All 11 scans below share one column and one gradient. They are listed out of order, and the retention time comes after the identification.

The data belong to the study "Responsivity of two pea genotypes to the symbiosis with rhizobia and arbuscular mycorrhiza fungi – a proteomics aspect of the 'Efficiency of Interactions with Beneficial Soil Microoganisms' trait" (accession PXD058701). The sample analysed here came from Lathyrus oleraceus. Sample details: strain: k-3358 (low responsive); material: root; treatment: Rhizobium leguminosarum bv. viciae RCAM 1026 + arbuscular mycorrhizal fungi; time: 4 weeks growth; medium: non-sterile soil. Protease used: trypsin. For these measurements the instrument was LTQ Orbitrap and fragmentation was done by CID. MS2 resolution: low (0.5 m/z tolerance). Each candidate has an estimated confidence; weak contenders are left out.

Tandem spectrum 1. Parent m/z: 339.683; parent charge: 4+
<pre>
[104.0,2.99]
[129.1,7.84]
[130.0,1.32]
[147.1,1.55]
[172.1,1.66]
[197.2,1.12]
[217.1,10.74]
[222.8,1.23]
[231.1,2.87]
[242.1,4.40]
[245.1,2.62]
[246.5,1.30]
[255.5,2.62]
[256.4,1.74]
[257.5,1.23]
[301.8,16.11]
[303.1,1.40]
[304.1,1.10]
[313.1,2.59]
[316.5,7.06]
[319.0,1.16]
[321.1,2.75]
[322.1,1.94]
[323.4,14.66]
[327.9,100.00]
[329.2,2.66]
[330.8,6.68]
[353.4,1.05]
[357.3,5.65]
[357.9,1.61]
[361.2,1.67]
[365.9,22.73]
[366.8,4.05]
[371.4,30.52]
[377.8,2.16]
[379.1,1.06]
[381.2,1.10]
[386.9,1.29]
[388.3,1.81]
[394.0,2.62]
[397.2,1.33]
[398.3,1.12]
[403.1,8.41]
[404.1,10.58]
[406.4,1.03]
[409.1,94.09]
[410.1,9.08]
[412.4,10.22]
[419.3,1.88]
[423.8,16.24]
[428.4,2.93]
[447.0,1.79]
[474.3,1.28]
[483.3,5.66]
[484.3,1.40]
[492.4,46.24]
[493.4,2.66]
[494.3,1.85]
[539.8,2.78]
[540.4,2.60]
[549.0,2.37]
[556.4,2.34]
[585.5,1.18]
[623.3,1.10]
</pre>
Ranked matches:
1. MIKHDEGRIEK | high
Assignments: 409.1 y10+++, 492.4 y8++, 371.4 y9+++, 423.8 y7++, 301.8 y5++, 323.4 b8+++, 217.1 a2, 404.1 b10+++, 403.1 y10-H2O+++, 129.1 y1-H2O, 245.1 b2, 313.1 b5++, 556.4 y9++, 377.8 b6++
RT (min): 41.1

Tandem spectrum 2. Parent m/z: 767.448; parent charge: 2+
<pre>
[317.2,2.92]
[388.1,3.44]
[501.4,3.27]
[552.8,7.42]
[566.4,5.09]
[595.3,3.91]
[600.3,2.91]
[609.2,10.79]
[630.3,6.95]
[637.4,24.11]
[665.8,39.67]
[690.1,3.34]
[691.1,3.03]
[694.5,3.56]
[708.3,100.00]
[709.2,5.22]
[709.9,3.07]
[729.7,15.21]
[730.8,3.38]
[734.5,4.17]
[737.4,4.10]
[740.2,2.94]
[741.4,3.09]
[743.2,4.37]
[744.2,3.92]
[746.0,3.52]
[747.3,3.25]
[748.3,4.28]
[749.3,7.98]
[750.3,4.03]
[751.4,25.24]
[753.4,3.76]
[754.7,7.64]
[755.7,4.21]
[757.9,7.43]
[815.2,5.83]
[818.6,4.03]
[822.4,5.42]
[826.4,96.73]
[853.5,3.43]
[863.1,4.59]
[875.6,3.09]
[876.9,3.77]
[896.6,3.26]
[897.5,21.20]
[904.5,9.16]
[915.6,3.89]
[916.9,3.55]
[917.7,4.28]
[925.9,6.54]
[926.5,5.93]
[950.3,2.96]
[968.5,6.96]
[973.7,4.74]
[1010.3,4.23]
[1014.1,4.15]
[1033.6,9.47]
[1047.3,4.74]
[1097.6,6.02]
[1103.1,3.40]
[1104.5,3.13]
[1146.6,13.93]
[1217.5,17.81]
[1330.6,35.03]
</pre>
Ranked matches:
1. IIPLEAAPVELAIQG | high
Assignments: 708.3 b7, 826.4 y8, 1330.6 b13, 637.4 b6, 897.5 y9, 1217.5 b12, 1146.6 b11, 1033.6 b10, 904.5 b9, 968.5 y10, 630.3 y6, 1097.6 y11, 709.2 b7 13C, 566.4 b5, 388.1 y4, 501.4 y5, 317.2 y3
RT (min): 108.7

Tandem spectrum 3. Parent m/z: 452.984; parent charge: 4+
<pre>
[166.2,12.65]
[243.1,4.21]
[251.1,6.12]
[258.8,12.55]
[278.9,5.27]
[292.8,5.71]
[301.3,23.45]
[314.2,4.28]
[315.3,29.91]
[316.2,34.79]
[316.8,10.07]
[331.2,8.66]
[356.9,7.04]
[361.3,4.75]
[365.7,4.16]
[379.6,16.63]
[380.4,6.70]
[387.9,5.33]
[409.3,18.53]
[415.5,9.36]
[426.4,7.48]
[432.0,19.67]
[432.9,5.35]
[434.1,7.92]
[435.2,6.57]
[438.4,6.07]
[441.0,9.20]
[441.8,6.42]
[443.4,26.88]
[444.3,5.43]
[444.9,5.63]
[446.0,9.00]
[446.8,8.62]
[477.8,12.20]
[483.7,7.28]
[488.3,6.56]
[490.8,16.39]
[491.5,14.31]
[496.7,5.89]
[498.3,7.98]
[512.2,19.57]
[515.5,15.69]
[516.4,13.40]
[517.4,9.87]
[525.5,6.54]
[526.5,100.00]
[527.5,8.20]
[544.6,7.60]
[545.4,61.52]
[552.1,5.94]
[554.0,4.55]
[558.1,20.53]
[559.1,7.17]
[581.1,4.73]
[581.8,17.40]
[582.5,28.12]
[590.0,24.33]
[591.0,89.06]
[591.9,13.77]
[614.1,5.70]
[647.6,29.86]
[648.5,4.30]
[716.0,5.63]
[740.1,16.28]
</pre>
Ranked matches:
1. HKIHIEAYGEGNERR | high
Assignments: 526.5 y9++, 591.0 y10++, 316.2 y5++, 315.3 b5++, 647.6 y11++, 590.0 b10++, 558.1 y14+++, 432.0 y11+++, 409.3 y7++, 490.8 y8++, 740.1 b13++, 515.5 y13+++, 166.2 y2++, 258.8 b4++, 477.8 y12+++, 415.5 b7++, 331.2 y2, 498.3 b4-H2O, 525.5 b9++, 716.0 y12++
RT (min): 68.0

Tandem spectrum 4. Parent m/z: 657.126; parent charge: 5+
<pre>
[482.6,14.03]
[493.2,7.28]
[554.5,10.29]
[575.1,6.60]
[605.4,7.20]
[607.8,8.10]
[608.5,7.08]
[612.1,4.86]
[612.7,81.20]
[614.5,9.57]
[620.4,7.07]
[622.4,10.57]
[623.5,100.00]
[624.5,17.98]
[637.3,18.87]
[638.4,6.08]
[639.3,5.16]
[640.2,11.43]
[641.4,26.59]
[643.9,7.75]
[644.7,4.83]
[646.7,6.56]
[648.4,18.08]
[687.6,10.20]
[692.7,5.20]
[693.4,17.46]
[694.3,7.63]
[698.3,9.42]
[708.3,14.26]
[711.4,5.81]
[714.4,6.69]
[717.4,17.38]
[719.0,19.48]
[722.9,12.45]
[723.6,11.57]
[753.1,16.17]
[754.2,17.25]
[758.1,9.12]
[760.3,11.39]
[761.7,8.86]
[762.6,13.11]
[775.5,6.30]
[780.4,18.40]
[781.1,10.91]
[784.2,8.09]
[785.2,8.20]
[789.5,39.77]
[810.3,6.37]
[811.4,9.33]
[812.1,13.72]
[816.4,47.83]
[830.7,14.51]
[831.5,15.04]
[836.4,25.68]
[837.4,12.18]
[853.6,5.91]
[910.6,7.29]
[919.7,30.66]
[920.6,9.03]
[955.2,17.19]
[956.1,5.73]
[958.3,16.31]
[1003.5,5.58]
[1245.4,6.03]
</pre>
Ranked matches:
1. KGPQPEAKPAEGSSGTVTDAKPSSSGHAETSSAK | high
Assignments: 623.5 y13++, 816.4 y26+++, 919.7 b19++, 836.4 b8, 637.3 b6, 780.4 y16++, 693.4 y7, 955.2 b20++, 708.3 b7, 722.9 y15++, 837.4 b8 13C, 760.3 y24+++, 622.4 y6, 698.3 y22+++, 811.4 b17++, 694.3 y7 13C, 910.6 b19-H2O++, 493.2 y5, 620.4 b6-NH3, 638.4 b6 13C, 1245.4 y13
RT (min): 51.6

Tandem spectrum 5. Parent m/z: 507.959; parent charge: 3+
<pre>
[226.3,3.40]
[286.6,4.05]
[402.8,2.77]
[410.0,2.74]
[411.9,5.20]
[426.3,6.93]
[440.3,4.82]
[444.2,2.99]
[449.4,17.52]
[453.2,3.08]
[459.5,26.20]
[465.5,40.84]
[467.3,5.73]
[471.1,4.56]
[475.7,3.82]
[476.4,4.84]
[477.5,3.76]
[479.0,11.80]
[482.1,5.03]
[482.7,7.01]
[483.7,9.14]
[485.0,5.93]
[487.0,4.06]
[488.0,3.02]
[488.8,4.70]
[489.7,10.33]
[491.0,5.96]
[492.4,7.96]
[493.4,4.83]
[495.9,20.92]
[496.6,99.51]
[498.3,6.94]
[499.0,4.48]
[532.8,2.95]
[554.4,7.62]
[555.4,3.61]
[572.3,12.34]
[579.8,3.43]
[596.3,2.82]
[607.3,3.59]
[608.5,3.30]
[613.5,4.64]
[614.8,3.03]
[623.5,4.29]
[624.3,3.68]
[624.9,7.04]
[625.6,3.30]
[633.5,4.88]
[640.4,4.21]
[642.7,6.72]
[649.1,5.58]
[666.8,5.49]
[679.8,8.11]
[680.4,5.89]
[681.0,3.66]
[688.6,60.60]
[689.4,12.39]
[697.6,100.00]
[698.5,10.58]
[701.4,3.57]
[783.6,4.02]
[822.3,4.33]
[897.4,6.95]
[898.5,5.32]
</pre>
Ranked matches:
1. KPAEKAPVEPKAEK | high
Assignments: 697.6 y13++, 688.6 b13++, 465.5 y13+++, 459.5 b13+++ or y13-H2O+++, 449.4 y8++, 572.3 y5, 679.8 b13-H2O++ or b13-NH3++, 897.4 y8, 426.3 b4, 607.3 b6-H2O, 701.4 y6
RT (min): 40.5

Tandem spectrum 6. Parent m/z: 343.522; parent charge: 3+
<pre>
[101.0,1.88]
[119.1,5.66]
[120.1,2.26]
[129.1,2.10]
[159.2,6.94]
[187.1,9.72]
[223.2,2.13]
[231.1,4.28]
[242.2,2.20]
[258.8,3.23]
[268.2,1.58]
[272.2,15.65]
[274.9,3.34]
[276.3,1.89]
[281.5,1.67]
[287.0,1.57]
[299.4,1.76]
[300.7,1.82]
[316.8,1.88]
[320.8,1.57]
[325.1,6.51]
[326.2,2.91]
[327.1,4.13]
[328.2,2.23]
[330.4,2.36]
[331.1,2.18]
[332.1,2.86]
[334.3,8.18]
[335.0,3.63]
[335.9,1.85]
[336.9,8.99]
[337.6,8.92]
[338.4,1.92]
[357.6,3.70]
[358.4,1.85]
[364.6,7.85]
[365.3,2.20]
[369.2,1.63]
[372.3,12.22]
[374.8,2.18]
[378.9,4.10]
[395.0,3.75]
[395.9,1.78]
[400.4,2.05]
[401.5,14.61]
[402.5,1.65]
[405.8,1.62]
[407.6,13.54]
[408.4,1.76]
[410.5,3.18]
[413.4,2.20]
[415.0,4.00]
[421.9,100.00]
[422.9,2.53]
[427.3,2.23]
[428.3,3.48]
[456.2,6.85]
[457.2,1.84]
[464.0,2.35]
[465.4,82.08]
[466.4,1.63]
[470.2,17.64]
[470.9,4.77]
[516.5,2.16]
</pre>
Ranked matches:
1. VSVAEDRPR | high
Assignments: 421.9 y7++, 465.4 y8++, 272.2 y2, 372.3 y6++, 187.1 b2, 336.9 y5++, 337.6 precursor-H2O+++, 159.2 a2, 428.3 y3
RT (min): 53.1

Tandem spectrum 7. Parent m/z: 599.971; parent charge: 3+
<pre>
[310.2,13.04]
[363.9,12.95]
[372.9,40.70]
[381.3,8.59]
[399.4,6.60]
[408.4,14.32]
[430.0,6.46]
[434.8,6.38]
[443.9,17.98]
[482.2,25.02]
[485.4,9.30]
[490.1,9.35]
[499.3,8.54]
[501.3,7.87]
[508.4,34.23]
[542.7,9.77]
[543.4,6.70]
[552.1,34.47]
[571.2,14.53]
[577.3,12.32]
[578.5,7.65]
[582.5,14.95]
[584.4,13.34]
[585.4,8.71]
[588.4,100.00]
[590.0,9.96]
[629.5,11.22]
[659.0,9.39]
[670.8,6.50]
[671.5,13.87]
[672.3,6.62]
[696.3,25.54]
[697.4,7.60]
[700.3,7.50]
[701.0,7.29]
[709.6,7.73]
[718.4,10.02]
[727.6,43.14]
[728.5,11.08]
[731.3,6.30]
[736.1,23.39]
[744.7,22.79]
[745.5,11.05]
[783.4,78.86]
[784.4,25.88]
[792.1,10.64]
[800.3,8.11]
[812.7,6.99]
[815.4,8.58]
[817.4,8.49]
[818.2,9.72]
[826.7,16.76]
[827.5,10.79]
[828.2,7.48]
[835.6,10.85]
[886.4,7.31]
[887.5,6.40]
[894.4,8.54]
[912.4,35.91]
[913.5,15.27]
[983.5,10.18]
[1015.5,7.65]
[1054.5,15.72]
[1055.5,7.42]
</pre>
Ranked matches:
1. SGAERKDAAESTLTAYK | high
Assignments: 783.4 y7, 727.6 y13++, 372.9 b7++, 912.4 y8, 552.1 y15+++ or b11++, 508.4 b10++, 784.4 y7 13C, 696.3 y6, 482.2 y4, 443.9 b9++, 826.7 b16++, 1054.5 y10, 913.5 y8 13C, 571.2 y16+++, 408.4 b8++, 310.2 y2, 577.3 y5-H2O, 792.1 y14++, 983.5 y9, 542.7 b11-H2O++, 659.0 b13++, 381.3 y3, 815.4 b8, 499.3 b10-H2O++, 894.4 y8-H2O, 817.4 b16-H2O++, 501.3 b5, 1015.5 b10, 697.4 y6 13C, 700.3 b14-H2O++, 1055.5 y10 13C, 886.4 b9, 434.8 b9-H2O++
RT (min): 79.1

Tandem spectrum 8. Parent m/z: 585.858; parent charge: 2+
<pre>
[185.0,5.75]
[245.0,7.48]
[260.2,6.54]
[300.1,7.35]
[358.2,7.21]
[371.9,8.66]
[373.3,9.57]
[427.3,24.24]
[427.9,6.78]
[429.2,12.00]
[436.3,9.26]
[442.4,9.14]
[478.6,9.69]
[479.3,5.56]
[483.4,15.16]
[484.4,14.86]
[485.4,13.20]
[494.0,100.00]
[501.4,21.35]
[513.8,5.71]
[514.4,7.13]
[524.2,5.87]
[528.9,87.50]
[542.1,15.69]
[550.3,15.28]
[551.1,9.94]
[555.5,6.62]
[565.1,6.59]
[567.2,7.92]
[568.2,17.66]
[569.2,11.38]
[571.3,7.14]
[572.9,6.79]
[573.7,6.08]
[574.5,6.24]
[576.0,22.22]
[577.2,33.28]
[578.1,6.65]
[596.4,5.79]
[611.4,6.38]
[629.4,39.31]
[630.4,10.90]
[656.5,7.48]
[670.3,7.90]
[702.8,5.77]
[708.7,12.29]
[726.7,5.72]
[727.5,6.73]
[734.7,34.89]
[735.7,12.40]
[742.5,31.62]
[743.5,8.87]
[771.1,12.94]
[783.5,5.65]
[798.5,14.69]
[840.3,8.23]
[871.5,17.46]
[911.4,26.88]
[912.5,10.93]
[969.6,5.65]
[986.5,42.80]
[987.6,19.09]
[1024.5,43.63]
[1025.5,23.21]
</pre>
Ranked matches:
1. ALDELKQLIK | high
Assignments: 494.0 y8++, 1024.5 b9, 986.5 y8, 629.4 y5, 577.2 precursor-H2O++, 742.5 y6, 911.4 b8, 1025.5 b9 13C, 501.4 y4, 987.6 y8 13C, 871.5 y7, 542.1 b5, 550.3 y9++, 483.4 y4-H2O, 798.5 b7, 429.2 b4, 912.5 b8 13C, 630.4 y5 13C, 373.3 y3, 436.3 y7++, 743.5 y6 13C, 371.9 y6++, 670.3 b6, 300.1 b3, 260.2 y2, 611.4 y5-H2O, 524.2 b5-H2O, 185.0 b2, 969.6 y8-NH3
RT (min): 98.2

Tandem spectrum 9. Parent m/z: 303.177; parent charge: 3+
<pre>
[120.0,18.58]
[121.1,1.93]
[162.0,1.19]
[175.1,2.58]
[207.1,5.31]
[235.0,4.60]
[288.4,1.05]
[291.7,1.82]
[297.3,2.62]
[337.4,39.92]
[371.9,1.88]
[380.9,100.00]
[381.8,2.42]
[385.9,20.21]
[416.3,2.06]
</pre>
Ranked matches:
1. FSAWIKR | high
Assignments: 380.9 y6++, 337.4 y5++, 120.0 F immonium, 207.1 a2, 235.0 b2, 297.3 precursor-H2O+++, 175.1 y1, 416.3 y3
RT (min): 93.4

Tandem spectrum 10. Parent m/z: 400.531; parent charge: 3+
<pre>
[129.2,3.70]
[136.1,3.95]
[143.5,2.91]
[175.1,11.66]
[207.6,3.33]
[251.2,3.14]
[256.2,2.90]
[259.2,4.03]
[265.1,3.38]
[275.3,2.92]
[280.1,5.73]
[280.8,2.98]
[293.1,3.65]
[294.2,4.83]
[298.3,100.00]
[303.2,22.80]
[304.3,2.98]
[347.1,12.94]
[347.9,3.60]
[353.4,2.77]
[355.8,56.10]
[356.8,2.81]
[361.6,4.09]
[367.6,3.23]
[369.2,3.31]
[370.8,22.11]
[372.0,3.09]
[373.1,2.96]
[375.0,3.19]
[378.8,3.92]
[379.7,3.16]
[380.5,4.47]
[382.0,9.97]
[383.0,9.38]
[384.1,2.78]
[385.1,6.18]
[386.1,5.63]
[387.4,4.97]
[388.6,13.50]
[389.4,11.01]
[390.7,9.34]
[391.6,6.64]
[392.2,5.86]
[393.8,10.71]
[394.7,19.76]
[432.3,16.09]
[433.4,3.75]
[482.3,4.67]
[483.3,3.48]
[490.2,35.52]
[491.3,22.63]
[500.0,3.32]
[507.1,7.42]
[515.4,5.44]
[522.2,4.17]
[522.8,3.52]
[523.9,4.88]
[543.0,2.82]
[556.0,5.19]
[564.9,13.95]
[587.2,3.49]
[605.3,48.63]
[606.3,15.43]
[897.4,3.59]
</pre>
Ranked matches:
1. AFRDDYEKR | high
Assignments: 298.3 y4++, 355.8 y5++, 605.3 b5, 490.2 b4, 303.2 y2, 394.7 precursor-H2O+++, 432.3 y3, 606.3 b5 13C, 564.9 y8++, 175.1 y1, 136.1 Y immonium, 433.4 y3 13C, 897.4 b7, 587.2 b5-H2O
RT (min): 59.5

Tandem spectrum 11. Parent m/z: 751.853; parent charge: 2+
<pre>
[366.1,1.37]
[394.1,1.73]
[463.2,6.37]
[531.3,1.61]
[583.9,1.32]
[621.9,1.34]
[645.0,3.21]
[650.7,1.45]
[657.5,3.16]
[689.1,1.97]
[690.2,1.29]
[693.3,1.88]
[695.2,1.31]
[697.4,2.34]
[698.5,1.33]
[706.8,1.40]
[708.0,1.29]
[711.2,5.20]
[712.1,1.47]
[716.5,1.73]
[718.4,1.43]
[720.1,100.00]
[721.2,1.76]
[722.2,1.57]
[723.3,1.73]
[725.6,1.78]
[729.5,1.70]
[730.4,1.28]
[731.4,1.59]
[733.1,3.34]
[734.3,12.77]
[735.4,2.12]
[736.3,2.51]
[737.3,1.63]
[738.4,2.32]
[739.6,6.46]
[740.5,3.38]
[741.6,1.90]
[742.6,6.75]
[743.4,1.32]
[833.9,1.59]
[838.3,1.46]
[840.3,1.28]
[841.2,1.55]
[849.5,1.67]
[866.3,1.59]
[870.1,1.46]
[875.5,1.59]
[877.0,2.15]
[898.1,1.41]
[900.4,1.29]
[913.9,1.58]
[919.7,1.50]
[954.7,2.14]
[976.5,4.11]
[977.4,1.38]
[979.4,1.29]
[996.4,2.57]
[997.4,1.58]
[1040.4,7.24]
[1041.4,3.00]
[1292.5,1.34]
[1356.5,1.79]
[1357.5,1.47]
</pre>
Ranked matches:
1. (+42.01)-M(+15.99)FGIFDRDTSQK | high
Assignments: 734.3 y6, 1040.4 b8, 463.2 y4, 657.5 y11++, 1041.4 b8 13C, 996.4 y8, 735.4 y6 13C, 997.4 y8 13C
RT (min): 100.3